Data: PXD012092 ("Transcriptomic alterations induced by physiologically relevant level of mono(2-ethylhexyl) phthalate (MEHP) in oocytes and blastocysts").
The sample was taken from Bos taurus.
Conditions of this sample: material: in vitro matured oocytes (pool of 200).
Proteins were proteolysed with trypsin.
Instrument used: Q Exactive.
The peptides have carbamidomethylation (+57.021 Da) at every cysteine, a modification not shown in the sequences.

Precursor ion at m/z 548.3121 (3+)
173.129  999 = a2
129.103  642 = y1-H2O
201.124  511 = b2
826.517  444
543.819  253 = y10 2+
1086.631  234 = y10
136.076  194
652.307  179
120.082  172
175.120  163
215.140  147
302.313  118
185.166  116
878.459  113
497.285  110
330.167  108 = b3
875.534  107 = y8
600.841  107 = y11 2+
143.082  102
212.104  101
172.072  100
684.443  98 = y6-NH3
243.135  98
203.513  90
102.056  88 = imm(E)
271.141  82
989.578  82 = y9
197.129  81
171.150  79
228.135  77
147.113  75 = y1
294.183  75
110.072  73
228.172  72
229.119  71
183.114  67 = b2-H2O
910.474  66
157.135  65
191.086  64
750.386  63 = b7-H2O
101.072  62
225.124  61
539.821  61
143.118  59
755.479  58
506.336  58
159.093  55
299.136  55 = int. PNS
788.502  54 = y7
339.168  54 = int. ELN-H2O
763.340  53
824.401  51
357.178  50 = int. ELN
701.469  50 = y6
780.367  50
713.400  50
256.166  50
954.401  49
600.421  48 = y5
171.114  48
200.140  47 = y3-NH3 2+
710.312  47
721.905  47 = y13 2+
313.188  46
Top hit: SLELNPNSSTALLRK [0.99]
Mods: none | Chemical formula: C70H123N21O24 | Share of listed intensity explained: 50% | Bonds covered: 10 of 14 | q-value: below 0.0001 | Source protein: Protein SGT1 homolog (SUGT1, Q2KIK0) | Position in protein: 72-86 | Species: Bos taurus | Order not fixed by the main ion series: S1-L2, A11-R14